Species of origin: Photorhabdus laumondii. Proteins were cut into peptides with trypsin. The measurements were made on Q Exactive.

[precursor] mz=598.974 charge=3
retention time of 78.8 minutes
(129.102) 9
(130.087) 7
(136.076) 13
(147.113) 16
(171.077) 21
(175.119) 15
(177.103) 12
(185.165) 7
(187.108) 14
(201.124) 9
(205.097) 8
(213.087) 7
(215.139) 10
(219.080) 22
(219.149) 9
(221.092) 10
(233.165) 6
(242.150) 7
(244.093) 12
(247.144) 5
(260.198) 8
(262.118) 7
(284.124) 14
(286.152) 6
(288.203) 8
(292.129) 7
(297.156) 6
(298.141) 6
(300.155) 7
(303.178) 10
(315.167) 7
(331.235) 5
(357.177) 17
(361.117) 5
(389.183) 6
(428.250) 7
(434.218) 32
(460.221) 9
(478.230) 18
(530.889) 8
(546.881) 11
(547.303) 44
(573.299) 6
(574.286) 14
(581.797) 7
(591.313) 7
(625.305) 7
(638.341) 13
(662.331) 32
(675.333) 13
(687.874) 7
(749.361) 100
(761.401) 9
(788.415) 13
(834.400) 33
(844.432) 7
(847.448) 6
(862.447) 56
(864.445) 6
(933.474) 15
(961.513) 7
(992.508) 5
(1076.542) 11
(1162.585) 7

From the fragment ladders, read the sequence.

The precursor is at m/z 598.974, its charge is 3+, and its neutral mass is 1793.900 Da.

The y series is read from the C-terminus and starts from water plus a proton (19.018):
y1 175.119: +156.101 = R
y2 303.178: +128.059 = Q
y3 434.218: +131.040 = M
y4 547.303: +113.085 = L/I
y5 662.331: +115.028 = D
y6 749.361: +87.030 = S
y7 862.447: +113.086 = L/I
y8 961.513: +99.066 = V
y9 1076.542: +115.029 = D
Difference between MH+ and the last y ion: 718.37 = an unassigned stretch

b series, N-terminal end first, starting from the mass of a proton (1.007):
b2 221.092: +220.085 = possibly G + Y (order not shown)
b3 292.129: +71.037 = A
b5 478.230: +186.101 = possibly S + V (order not shown)
b6 591.313: +113.083 = L/I
b8 834.400: +243.087 = possibly D + Q, or E + N, or G + W (order not shown)
b9 933.474: +99.074 = V

Across the two ladders, b 591.313 to the complement of y 1076.542: 128.06 = Q

Putting the steps together: <220.085>A<186.101>LQDVLSDLMQR. This is not a full sequence. I and L are not distinguished.

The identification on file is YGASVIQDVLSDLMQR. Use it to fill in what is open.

Gap 220.085 -> YG (220.085)
Gap 186.101 -> SV (186.100)
Whole peptide: calculated 1793.898 Da, measured 1793.900.

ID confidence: 0.99
Identified fragments:
136.076 → immonium Y
175.119 → y1
187.108 → int(SV)
201.124 → int(LS)
221.092 → b2
242.150 → int(IQ)
244.093 → int(QD)
286.152 → y2-NH3
292.129 → b3
303.178 → y2
315.167 → int(GASV)
357.177 → int(IQD)
428.250 → int(SVIQ)
434.218 → y3
460.221 → b5-H2O
478.230 → b5
547.303 → y4
573.299 → b6-H2O
591.313 → b6
662.331 → y5
749.361 → y6
834.400 → b8
844.432 → y7-H2O
862.447 → y7
933.474 → b9
961.513 → y8
1076.542 → y9